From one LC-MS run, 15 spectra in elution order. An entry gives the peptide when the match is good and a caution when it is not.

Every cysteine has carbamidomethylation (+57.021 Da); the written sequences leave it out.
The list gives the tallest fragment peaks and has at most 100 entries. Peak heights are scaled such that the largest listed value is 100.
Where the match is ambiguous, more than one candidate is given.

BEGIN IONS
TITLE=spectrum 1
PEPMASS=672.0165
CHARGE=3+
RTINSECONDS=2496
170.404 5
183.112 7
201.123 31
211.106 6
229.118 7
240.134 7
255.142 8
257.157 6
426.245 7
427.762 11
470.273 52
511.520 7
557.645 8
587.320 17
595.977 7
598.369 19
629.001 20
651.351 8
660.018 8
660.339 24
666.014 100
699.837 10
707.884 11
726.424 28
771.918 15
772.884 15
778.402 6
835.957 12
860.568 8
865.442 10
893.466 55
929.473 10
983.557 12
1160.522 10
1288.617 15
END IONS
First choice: EVDQQLQPAEKQKPTPR and a sodium ion in place of a proton (+21.982 Da), position not fixed by the fragments
Confidence: 0.90
Fragment annotation: [(666.014, "p-H2O 3+"), (893.466, "y15 2+"), (470.273, "y4"), (201.123, "a2"), (726.424, "y6"), (629.001, "y16 3+"), (598.369, "y5"), (587.320, "y10 2+"), (771.918, "y13 2+"), (1288.617, "b11"), (772.884, "b13 2+"), (835.957, "y14 2+"), (427.762, "y7 2+"), (707.884, "y12 2+"), (699.837, "b12-H2O 2+"), (1160.522, "b10"), (651.351, "y11 2+"), (255.142, "y2-NH3"), (229.118, "b2"), (595.977, "y15 3+"), (211.106, "b2-H2O")]

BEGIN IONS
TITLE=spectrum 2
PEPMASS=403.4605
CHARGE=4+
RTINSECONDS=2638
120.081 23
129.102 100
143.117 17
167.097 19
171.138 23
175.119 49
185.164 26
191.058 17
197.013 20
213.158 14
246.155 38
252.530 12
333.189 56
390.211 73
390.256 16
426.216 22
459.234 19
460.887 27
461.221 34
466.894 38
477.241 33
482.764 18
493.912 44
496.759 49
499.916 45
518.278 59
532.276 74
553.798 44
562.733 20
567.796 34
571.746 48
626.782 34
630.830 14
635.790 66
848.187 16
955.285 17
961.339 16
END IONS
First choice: IVKKDVEAAAASGSAR plus a calcium ion in place of two protons (+37.947 Da), site not determined
Confidence: 0.90
Fragment annotation: [(532.276, "b10 2+"), (390.211, "y4"), (635.790, "y13 2+"), (333.189, "y3"), (496.759, "b9 2+"), (175.119, "y1"), (571.746, "y12 2+"), (499.916, "y15 3+"), (466.894, "y14 3+"), (246.155, "y2"), (626.782, "y13-H2O 2+"), (567.796, "b11 2+"), (477.241, "y5"), (185.164, "a2"), (562.733, "y12-H2O 2+"), (459.234, "y5-H2O"), (167.097, "y3 2+"), (213.158, "b2")]

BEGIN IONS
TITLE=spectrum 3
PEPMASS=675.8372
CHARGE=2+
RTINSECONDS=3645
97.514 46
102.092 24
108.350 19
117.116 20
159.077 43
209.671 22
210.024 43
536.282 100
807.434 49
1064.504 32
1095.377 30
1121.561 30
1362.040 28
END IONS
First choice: TGAGGAETAVPYTR
Confidence: 0.90
Modified residues: none | Molecular formula: C57H91N17O21
Fragment annotation: [(536.282, "y4"), (807.434, "y7"), (159.077, "b2"), (1121.561, "y11")]

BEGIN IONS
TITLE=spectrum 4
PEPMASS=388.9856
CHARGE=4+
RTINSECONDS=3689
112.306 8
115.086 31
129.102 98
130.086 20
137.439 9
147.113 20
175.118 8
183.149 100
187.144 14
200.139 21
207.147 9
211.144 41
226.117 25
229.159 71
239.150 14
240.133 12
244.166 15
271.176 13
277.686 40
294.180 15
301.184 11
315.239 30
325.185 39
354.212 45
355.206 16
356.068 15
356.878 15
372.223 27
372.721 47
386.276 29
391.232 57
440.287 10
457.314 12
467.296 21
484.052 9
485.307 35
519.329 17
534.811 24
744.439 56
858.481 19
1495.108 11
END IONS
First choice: AAKTIPINPQKPFK
Confidence: 0.98
Modified residues: none | Molecular formula: C73H121N19O18
Fragment annotation: [(183.149, "int IP-CO"), (129.102, "y1-H2O"), (391.232, "y3"), (744.439, "y6"), (372.721, "y6 2+"), (354.212, "b4-H2O"), (211.144, "int IP"), (325.185, "int PIN"), (485.307, "b5"), (115.086, "a2"), (372.223, "b4"), (226.117, "int PQ"), (534.811, "y9 2+"), (467.296, "b5-H2O"), (200.139, "int AK"), (147.113, "y1"), (130.086, "y1-NH3"), (858.481, "y7"), (519.329, "y4"), (294.180, "y2"), (356.878, "y9 3+"), (271.176, "b3"), (457.314, "a5"), (301.184, "int AKT"), (440.287, "int KTIP")]

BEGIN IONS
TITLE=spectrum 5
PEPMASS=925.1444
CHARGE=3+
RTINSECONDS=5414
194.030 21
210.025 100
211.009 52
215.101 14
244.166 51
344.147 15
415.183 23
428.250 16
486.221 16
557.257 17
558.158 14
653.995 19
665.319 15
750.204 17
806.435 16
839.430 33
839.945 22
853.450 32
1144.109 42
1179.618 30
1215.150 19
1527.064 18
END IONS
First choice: DVEAAAASGSARSSAAAEAAQTKVQSIPK as its M+1 isotope
Confidence: 0.60
Fragment annotation: [(244.166, "y2"), (1144.109, "y24 2+"), (853.450, "y27 3+"), (1179.618, "y25 2+"), (415.183, "b4"), (1215.150, "y26 2+"), (557.257, "b6"), (428.250, "int VQSI"), (486.221, "b5"), (344.147, "b3"), (215.101, "b2")]

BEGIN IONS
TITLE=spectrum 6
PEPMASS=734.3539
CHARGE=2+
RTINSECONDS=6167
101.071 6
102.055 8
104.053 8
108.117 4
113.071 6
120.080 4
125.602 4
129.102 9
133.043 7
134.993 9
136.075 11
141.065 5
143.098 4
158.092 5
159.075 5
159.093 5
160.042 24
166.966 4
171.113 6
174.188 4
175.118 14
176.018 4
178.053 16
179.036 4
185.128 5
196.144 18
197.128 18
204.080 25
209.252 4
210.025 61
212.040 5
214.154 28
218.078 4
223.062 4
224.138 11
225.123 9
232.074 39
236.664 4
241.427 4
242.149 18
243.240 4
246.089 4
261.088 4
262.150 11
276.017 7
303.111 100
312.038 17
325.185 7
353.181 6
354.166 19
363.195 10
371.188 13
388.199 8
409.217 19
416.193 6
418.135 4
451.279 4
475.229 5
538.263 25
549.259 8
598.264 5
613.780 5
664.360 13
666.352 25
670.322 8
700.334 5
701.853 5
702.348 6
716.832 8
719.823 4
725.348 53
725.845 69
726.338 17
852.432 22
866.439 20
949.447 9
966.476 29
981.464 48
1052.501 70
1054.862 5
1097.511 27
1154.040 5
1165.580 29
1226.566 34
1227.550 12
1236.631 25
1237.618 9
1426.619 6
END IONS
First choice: CAALADMASTISTR
Confidence: 0.95
Modified residues: only the fixed ones | Molecular formula: C58H102N18O22S2
Fragment annotation: [(303.111, "b3"), (1052.501, "y10"), (725.845, "p-H2O 2+ 13C"), (725.348, "p-H2O 2+"), (981.464, "y9"), (232.074, "b2"), (1165.580, "y11"), (204.080, "a2"), (1236.631, "y12"), (866.439, "y8"), (175.118, "y1"), (664.360, "y6"), (363.195, "y3"), (388.199, "a4"), (104.053, "imm(M)"), (133.043, "a1"), (416.193, "b4"), (185.128, "int AL"), (141.065, "int AS-H2O"), (158.092, "y1-NH3"), (159.075, "int AS")]
Apparently also in the isolation window: QLEMNWKEFSR/2 at m/z 734.36, with b2 242.149, y2 262.150, y3 409.217, y4 538.263, y5 666.352, y6 852.432, y7 966.476, y8 1097.511

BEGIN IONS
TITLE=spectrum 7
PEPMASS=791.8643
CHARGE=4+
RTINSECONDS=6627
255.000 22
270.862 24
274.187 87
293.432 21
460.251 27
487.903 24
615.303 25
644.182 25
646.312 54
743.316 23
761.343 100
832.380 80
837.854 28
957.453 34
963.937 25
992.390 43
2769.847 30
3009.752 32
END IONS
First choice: LFDEKMADKDVHQWAVEQCADGEADVR as its M+2 isotope
Confidence: 0.60
Fragment annotation: [(761.343, "y7"), (274.187, "y2"), (832.380, "y8"), (646.312, "y6"), (957.453, "b16 2+"), (460.251, "y4")]

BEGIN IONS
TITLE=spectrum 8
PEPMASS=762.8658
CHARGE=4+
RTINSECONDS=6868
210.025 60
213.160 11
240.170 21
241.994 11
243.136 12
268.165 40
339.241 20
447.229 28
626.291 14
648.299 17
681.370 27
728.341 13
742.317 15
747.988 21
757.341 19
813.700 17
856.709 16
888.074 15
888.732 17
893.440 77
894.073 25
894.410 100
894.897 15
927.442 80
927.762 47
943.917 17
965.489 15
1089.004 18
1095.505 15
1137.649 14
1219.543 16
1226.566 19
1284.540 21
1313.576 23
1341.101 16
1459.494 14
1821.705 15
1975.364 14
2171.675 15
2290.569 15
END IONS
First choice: GPIVLEFDSYRYVGHSMSDPDSQYRK as its M+2 isotope
Confidence: 0.90
Modified residues: none | Molecular formula: C135H200N36O43S
Fragment annotation: [(894.410, "y22 3+ 13C"), (893.440, "y7"), (268.165, "b3"), (447.229, "y7 2+"), (681.370, "y5"), (894.073, "y22 3+"), (1313.576, "y11"), (240.170, "a3"), (1219.543, "y20 2+"), (1095.505, "y9")]

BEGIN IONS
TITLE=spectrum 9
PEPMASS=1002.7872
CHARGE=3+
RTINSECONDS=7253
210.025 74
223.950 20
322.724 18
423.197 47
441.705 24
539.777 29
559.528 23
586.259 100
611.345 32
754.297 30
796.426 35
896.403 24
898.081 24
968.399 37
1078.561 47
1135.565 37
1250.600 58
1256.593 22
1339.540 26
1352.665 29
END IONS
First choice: HADVYPGSSYFDVDTTN[Deamidated]GPNAGQYTSLK as its M+1 isotope
Confidence: 0.90
Modified residues: deamidation on N17 | Molecular formula: C132H189N33O48
Fragment annotation: [(586.259, "b5"), (1250.600, "y12"), (423.197, "b4"), (1078.561, "y10"), (1135.565, "y11"), (796.426, "y7"), (611.345, "y5"), (539.777, "y10 2+"), (1339.540, "b12"), (896.403, "b9-H2O")]

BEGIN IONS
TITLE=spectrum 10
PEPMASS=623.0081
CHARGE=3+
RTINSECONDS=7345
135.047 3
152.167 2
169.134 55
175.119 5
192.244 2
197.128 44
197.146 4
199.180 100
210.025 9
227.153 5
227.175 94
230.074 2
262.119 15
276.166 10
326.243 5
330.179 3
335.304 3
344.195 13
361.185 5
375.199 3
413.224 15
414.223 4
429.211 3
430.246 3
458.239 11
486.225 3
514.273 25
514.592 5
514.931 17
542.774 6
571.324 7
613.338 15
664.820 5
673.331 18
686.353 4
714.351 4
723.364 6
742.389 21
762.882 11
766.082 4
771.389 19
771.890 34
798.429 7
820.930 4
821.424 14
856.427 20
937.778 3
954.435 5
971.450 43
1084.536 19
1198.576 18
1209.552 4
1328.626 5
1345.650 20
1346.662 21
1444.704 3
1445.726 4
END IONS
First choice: IIVPVFNLN[Deamidated]NEVTHTR
Confidence: 0.80
Not ruled out: IIVPVFNLNN[Deamidated]EVTHTR (0.20)
Too few site-determining ions to place the modification firmly.
Fragment annotation (best match): [(199.180, "a2"), (227.175, "b2"), (169.134, "int VP-CO"), (197.128, "int VP"), (971.450, "y8"), (771.890, "y13 2+ 13C"), (514.273, "y4"), (742.389, "y6"), (1346.662, "y11 13C"), (856.427, "y7"), (1345.650, "y11"), (1084.536, "y9"), (771.389, "y13 2+"), (1198.576, "y10"), (673.331, "y11 2+"), (413.224, "y3"), (262.119, "int FN"), (613.338, "y5"), (344.195, "int PVF"), (458.239, "int PVFN"), (762.882, "y13-NH3 2+"), (276.166, "y2"), (571.324, "int PVFNL"), (542.774, "y9 2+"), (175.119, "y1"), (954.435, "y8-NH3"), (326.243, "b3"), (514.592, "y13 3+"), (361.185, "int VFN"), (664.820, "y11-NH3 2+"), (1328.626, "y11-NH3"), (820.930, "y14 2+"), (714.351, "y12-NH3 2+"), (686.353, "int PVFNLN[Deamidated]"), (375.199, "int FNL"), (486.225, "y8 2+"), (1444.704, "y12")]

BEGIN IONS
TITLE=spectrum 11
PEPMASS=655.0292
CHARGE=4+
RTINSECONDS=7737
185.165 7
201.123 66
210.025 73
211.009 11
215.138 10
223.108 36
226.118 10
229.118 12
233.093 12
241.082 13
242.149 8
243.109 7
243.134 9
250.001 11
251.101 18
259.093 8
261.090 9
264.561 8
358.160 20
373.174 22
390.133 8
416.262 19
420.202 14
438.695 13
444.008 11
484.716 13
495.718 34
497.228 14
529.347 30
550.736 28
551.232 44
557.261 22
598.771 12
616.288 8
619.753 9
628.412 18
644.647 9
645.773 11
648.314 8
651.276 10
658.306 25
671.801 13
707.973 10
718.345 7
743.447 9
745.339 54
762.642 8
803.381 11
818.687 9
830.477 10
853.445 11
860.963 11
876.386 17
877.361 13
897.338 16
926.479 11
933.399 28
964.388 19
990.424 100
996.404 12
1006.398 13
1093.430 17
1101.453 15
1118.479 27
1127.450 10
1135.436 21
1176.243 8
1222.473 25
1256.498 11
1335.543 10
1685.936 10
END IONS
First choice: YSEDMRDVMEELQGGMSTHNMR as its M+1 isotope
Confidence: 0.99
Modified residues: none | Molecular formula: C104H166N32O39S4
Fragment annotation: [(990.424, "y9"), (745.339, "y6"), (551.232, "y10-NH3 2+"), (223.108, "a2"), (495.718, "y9 2+"), (550.736, "y10-H2O 2+"), (933.399, "y8"), (1118.479, "y10"), (658.306, "y5"), (557.261, "y4"), (373.174, "y6 2+"), (251.101, "b2"), (876.386, "y7"), (897.338, "b7"), (1101.453, "y10-NH3"), (420.202, "y3"), (497.228, "y13 3+"), (241.082, "int EE-H2O"), (438.695, "y7 2+"), (671.801, "y12-H2O 2+"), (233.093, "b2-H2O"), (996.404, "b8"), (1256.498, "b10"), (1127.450, "b9"), (707.973, "y18 3+"), (215.138, "int EL-CO"), (243.134, "int EL"), (261.090, "int ME"), (619.753, "b10-H2O 2+"), (242.149, "int LQ"), (259.093, "int EE"), (616.288, "y11 2+"), (390.133, "int MEE"), (243.109, "int QGG")]

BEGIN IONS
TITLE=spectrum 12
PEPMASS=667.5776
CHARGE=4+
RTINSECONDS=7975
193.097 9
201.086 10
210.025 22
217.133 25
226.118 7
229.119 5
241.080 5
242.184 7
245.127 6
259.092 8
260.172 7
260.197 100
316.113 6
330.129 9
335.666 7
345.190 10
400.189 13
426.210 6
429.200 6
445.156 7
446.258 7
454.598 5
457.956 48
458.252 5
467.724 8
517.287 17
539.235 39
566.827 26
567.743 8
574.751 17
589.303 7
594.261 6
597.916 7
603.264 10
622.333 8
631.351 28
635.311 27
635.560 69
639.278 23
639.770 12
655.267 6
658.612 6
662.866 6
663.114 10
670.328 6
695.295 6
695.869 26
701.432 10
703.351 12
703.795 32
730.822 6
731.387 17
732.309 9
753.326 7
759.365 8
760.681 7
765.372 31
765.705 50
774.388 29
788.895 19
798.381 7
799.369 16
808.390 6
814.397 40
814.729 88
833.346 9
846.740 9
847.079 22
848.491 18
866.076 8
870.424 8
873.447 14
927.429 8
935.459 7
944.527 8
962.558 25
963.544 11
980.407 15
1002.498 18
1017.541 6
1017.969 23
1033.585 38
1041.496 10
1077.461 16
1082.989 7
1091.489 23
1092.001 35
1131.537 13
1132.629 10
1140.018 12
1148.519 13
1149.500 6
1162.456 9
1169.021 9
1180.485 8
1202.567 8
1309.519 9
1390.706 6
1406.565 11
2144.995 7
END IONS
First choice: AGPFGRPDEYDAEEVANFVRADLK as its M+1 isotope
Confidence: 0.99
Modified residues: none | Molecular formula: C118H176N32O39
Fragment annotation: [(260.197, "y2"), (814.729, "y21 3+ 13C"), (635.560, "y22 4+ 13C"), (765.705, "y20 3+ 13C"), (814.397, "y21 3+"), (1033.585, "y9"), (765.372, "y20 3+"), (631.351, "y11 2+"), (635.311, "y22 4+"), (695.869, "y12 2+"), (566.827, "y10 2+"), (962.558, "y8"), (847.079, "y22 3+ 13C"), (788.895, "y14 2+"), (848.491, "y7"), (517.287, "y9 2+"), (731.387, "y13 2+"), (603.264, "b11 2+"), (1132.629, "y10"), (701.432, "y6"), (846.740, "y22 3+"), (330.129, "int AEE"), (944.527, "y8-H2O"), (870.424, "y15 2+"), (622.333, "y11-H2O 2+"), (927.429, "b9"), (226.118, "b3"), (242.184, "y2-H2O"), (446.258, "y4"), (798.381, "b8"), (445.156, "int DAEE"), (670.328, "int PFGRPD"), (316.113, "int DAE"), (1390.706, "y12"), (426.210, "int GRPD"), (594.261, "b11-H2O 2+"), (429.200, "int AEEV"), (458.252, "int PFGR")]

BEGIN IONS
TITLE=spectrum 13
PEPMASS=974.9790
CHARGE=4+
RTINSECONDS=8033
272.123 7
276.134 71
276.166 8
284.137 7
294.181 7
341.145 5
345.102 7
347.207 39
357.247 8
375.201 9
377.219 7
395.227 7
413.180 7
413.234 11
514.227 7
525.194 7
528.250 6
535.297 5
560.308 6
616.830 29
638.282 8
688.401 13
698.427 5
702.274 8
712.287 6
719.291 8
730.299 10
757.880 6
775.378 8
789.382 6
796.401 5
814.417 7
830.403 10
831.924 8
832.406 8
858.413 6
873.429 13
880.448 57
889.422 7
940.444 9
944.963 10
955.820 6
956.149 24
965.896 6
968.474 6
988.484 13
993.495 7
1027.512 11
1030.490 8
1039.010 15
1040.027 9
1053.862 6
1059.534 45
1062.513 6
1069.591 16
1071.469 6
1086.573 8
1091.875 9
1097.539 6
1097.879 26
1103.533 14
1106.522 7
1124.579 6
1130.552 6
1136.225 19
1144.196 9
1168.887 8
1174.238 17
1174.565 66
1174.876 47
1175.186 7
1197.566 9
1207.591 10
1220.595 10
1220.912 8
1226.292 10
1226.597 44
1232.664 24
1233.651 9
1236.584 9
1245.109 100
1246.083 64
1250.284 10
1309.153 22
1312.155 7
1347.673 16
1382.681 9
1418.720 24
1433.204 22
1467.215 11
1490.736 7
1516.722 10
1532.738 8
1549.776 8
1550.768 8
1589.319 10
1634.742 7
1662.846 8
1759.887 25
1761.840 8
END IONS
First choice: FAGVDDNPTITFKPWETSEPLMADYGWQRGQLPK as its M+2 isotope
Confidence: 0.98
Modified residues: none | Molecular formula: C178H260N44O53S
Fragment annotation: [(1245.109, "y21 2+"), (276.134, "b3"), (1174.565, "y30 3+ 13C"), (880.448, "y15 2+"), (1059.534, "y27 3+"), (347.207, "a4"), (616.830, "y10 2+"), (1097.879, "y28 3+ 13C"), (1759.887, "y15"), (1232.664, "y10"), (956.149, "y24 3+ 13C"), (1418.720, "y12"), (1309.153, "y22 2+"), (1433.204, "y24 2+"), (1174.238, "y30 3+"), (1069.591, "y9"), (1347.673, "y11"), (1039.010, "y18 2+"), (1103.533, "y19 2+"), (688.401, "int PTITFK"), (988.484, "y17 2+"), (830.403, "y21 3+"), (944.963, "y16 2+"), (1250.284, "b33 3+"), (730.299, "int PWETSE"), (375.201, "b4"), (1382.681, "y23 2+"), (1236.584, "y21-NH3 2+"), (1662.846, "y14"), (1550.768, "y13 13C"), (276.166, "y7 3+"), (702.274, "b7-NH3"), (719.291, "b7"), (1030.490, "b10"), (775.378, "y13 2+"), (1549.776, "y13"), (1532.738, "y13-NH3"), (357.247, "y3"), (831.924, "y14 2+"), (413.180, "int PWE"), (345.102, "int DDN"), (377.219, "int TFK"), (284.137, "int PW"), (514.227, "int PWET"), (993.495, "y25 3+"), (272.123, "int GVD"), (955.820, "y24 3+"), (560.308, "int PTITF"), (1097.539, "y28 3+"), (528.250, "int PLMAD"), (698.427, "y6"), (535.297, "y9 2+")]

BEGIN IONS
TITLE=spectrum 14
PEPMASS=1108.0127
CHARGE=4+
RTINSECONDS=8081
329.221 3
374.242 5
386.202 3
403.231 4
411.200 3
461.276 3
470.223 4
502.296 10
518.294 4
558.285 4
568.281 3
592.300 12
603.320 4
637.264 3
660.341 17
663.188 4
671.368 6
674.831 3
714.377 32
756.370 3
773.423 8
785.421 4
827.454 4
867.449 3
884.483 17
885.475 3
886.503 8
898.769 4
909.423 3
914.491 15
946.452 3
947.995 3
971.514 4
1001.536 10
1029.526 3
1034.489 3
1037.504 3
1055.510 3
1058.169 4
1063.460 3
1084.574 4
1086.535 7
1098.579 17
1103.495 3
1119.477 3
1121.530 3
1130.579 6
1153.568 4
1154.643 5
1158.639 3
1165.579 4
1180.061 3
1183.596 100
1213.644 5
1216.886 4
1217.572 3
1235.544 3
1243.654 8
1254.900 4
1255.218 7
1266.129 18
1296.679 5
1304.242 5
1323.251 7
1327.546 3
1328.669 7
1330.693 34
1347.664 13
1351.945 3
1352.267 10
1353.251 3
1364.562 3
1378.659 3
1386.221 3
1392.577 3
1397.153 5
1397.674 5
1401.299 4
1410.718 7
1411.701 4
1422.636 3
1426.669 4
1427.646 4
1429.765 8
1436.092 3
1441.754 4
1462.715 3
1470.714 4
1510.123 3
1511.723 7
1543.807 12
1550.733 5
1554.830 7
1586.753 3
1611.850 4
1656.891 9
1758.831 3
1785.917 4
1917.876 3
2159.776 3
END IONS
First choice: LLFSGFDDDDMACFVYPEHASDAGKEVNIPGDSLPDVQQK as its M+2 isotope
Confidence: 0.99
Modified residues: only the fixed ones | Molecular formula: C194H288N48O67S2
Fragment annotation: [(1183.596, "y11"), (714.377, "y6"), (1266.129, "y24 2+"), (914.491, "y8"), (1347.664, "y25 2+"), (592.300, "y11 2+"), (502.296, "y4"), (1086.535, "y10"), (1410.718, "y13"), (1550.733, "y28 2+"), (1296.679, "y12"), (374.242, "b3"), (1165.579, "y11-H2O"), (518.294, "b5"), (1254.900, "y34 3+"), (898.769, "y25 3+"), (470.223, "int PGDSL"), (1470.714, "y27 2+"), (403.231, "y3"), (1427.646, "b39 3+"), (827.454, "y7"), (386.202, "y3-NH3"), (947.995, "y18 2+"), (1029.526, "y9"), (1351.945, "y37 3+"), (461.276, "b4"), (1327.546, "b12"), (1217.572, "y23 2+")]

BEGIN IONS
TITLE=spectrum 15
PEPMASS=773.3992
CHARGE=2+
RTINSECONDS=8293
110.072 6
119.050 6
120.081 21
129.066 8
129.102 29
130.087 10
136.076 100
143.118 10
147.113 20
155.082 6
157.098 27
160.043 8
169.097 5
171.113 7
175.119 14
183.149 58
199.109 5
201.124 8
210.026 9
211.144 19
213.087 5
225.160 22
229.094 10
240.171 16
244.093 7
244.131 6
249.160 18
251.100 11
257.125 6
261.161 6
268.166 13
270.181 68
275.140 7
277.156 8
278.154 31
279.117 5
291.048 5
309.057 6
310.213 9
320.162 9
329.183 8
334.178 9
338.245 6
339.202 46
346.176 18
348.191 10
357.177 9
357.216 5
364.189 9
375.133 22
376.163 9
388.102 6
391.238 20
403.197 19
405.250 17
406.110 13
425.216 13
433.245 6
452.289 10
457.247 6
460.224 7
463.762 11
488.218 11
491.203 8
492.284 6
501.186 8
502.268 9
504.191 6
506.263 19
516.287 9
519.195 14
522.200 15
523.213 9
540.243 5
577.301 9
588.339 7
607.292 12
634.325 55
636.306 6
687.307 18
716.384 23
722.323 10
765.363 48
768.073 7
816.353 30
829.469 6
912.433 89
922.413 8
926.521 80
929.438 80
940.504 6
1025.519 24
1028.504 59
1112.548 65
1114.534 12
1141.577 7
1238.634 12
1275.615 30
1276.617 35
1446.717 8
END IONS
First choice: VGLYSIFMGADIMK as its M+1 isotope
Confidence: 0.99
Modified residues: none | Molecular formula: C71H113N15O19S2
Fragment annotation: [(136.076, "imm(Y)"), (912.433, "y8"), (270.181, "b3"), (1112.548, "y10"), (634.325, "y6"), (765.363, "y7"), (1276.617, "y11 13C"), (278.154, "y2"), (1275.615, "y11"), (129.102, "a2"), (157.098, "b2"), (1025.519, "y9"), (375.133, "int MGAD"), (120.081, "imm(F)"), (147.113, "y1"), (391.238, "y3"), (506.263, "y4"), (346.176, "int LYS-H2O"), (405.250, "a4"), (348.191, "int SIF"), (130.087, "y1-NH3"), (502.268, "b5-H2O"), (364.189, "int LYS"), (577.301, "y5"), (334.178, "int GLY"), (357.177, "int GADI"), (244.093, "int GAD"), (433.245, "b4")]

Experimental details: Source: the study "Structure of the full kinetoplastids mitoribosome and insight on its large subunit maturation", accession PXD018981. Organisms in this study: Leishmania tarentolae and Trypanosoma cruzi cruzi. Digestion: trypsin. Which instrument? Q Exactive.